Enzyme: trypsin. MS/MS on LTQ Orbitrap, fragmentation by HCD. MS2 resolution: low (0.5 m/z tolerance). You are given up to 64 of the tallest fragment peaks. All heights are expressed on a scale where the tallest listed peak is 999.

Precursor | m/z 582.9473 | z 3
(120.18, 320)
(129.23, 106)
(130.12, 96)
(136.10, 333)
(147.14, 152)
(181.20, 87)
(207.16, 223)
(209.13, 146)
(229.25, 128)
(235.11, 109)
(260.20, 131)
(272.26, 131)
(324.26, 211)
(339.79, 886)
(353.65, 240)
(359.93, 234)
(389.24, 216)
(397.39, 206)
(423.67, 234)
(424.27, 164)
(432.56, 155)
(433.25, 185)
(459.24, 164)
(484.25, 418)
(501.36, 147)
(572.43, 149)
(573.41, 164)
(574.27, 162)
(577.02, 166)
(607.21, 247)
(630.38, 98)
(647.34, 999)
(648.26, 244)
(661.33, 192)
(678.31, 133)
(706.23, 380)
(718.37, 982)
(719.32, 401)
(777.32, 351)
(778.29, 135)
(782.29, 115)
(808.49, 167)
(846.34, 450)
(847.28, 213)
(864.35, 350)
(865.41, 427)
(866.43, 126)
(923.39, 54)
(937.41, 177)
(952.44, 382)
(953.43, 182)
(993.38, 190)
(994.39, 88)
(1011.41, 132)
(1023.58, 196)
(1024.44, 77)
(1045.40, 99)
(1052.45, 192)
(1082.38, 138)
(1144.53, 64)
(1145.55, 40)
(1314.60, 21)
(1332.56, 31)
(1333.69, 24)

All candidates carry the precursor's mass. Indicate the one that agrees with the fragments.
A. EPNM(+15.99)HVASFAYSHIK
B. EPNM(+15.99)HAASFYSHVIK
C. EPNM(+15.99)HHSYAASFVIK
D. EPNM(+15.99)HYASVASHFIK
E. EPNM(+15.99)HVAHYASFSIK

(A)
Per candidate, the matched b and y ions number 14 for A, 5 for B, 4 for C, 6 for D and 6 for E.

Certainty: 95%
Peaks accounted for: 120.18 imm. F, 136.10 imm. Y, 147.14 y1, 209.13 b2-H2O, 260.20 y2, 324.26 y5++, 359.93 y6++, 389.24 b7-H2O++, 424.27 y7-H2O++, 484.25 y4, 577.02 precursor-H2O+++, 607.21 b5-H2O, 630.38 y11++ or y5-NH3, 647.34 y5, 648.26 y5 isotope, 706.23 b6-H2O, 718.37 y6, 719.32 y6 isotope, 777.32 b7-H2O, 778.29 b7-H2O isotope, 864.35 b8-H2O, 865.41 y7, 866.43 y7 isotope, 952.44 y8, 953.43 y8 isotope, 1011.41 b9-H2O, 1023.58 y9, 1024.44 y9 isotope, 1332.56 b12-H2O, 1333.69 b12-H2O isotope